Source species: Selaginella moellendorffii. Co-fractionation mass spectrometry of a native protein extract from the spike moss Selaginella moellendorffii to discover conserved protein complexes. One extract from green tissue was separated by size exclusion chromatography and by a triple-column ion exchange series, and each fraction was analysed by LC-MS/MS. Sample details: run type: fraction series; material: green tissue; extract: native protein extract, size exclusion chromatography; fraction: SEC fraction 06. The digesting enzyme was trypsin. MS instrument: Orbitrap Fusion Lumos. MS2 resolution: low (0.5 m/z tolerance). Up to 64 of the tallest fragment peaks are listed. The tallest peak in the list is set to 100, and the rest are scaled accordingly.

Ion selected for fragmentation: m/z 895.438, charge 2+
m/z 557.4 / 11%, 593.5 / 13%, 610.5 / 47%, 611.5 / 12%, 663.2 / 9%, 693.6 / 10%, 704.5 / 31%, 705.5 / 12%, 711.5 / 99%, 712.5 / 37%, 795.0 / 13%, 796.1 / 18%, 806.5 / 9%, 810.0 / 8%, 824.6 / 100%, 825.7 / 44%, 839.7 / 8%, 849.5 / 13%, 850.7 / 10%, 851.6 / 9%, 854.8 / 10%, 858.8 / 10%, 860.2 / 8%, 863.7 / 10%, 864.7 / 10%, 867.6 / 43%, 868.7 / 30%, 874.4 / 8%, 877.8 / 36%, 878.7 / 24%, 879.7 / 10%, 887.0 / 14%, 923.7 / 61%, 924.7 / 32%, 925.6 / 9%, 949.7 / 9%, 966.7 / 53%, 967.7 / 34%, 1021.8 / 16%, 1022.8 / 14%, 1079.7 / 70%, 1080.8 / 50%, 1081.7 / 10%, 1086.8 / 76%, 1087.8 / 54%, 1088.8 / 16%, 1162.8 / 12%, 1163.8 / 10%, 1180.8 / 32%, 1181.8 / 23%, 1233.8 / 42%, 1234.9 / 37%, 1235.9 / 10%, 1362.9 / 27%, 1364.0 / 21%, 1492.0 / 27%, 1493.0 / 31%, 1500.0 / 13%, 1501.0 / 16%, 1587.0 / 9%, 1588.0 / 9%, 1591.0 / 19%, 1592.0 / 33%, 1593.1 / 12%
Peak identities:
  557.4 b5
  593.5 y5-NH3
  610.5 y5
  611.5 y5 iso1
  693.6 y6-H2O
  704.5 b6
  705.5 b6 iso1
  711.5 y6
  712.5 y6 iso1
  796.1 y13^2
  824.6 y7
  825.7 y7 iso1
  849.5 b7-H2O
  860.2 y14^2
  867.6 b7
  868.7 b7 iso1
  923.7 y8
  924.7 y8 iso1
  949.7 b8-NH3
  966.7 b8
  967.7 b8 iso1
  1079.7 b9
  1080.8 b9 iso1
  1086.8 y9
  1087.8 y9 iso1
  1162.8 b10-H2O
  1180.8 b10
  1181.8 b10 iso1
  1233.8 y10
  1234.9 y10 iso1
  1362.9 y11
  1364.0 y11 iso1
  1492.0 y12
  1493.0 y12 iso1
  1500.0 b12
  1587.0 b13
  1588.0 b13 iso1
  1591.0 y13
Candidate: AQVEEFYVITW(+3.99)ESGK - 85%
Mods: oxidation to kynurenine on W11
Explained intensity: 79%
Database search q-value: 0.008
Residues the ladder does not order: W11-E12, G14-K15